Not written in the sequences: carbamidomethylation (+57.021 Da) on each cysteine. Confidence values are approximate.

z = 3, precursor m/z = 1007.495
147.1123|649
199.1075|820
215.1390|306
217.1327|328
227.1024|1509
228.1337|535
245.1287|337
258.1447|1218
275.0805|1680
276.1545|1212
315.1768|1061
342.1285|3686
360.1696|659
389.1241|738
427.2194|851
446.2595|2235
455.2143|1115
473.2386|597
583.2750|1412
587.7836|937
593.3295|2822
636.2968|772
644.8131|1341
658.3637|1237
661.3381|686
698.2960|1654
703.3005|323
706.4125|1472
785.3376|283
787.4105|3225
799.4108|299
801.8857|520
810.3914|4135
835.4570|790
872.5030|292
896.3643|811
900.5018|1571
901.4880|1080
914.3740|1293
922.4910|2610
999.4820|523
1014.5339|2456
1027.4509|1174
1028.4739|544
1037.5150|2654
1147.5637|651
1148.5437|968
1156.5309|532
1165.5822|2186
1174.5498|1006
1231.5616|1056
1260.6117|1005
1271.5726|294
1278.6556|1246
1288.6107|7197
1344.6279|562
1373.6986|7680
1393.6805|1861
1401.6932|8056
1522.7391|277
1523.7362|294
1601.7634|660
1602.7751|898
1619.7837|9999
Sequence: ASRPFVEINCGGIPEDLQDSEIFGIEK - near certain
Modified residues: only the fixed ones
Chemical formula: C132H206N34O45S
Intensity explained: 89%
Bond coverage: 20 of 26
Organism: Bdellovibrio bacteriovorus
Identified fragments: 147.1123 y1 | 199.1075 int(PE-CO) | 217.1327 int(PF-CO) | 227.1024 int(PE) | 228.1337 int(IN) | 245.1287 int(PF) | 258.1447 y2-H2O | 275.0805 int(NC) | 276.1545 y2 | 315.1768 b3 | 342.1285 int(PED) | 389.1241 int(NCGG) | 446.2595 y4 | 455.2143 int(IPED) | 473.2386 int(PFVE) | 583.2750 int(PEDLQ) | 587.7836 b10++ | 593.3295 y5 | 636.2968 b12-NH3++ | 644.8131 b12++ | 658.3637 b6 | 698.2960 int(PEDLQD) | 706.4125 y6 | 787.4105 b7 | 801.8857 y14-NH3++ | 810.3914 y14++ | 835.4570 y7 | 872.5030 a8 | 900.5018 b8 | 922.4910 y8 | 1014.5339 b9 | 1037.5150 y9 | 1147.5637 y10-H2O | 1148.5437 y10-NH3 | 1165.5822 y10 | 1260.6117 a12 | 1271.5726 b12-NH3 | 1278.6556 y11 | 1288.6107 b12 | 1344.6279 y24-H2O++ | 1373.6986 a13 | 1393.6805 y12 | 1401.6932 b13 | 1522.7391 y13 | 1523.7362 y13 isotope | 1601.7634 y14-H2O | 1602.7751 y14-H2O isotope | 1619.7837 y14

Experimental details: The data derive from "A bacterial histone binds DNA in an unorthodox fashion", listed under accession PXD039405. Sample details: organism: Bdellovibrio bacteriovorus; material: cells; extract: whole cell extract; method: Q Exactive, HCD, 120 min gradient. Digestion enzyme: trypsin. Fragmentation was carried out by HCD.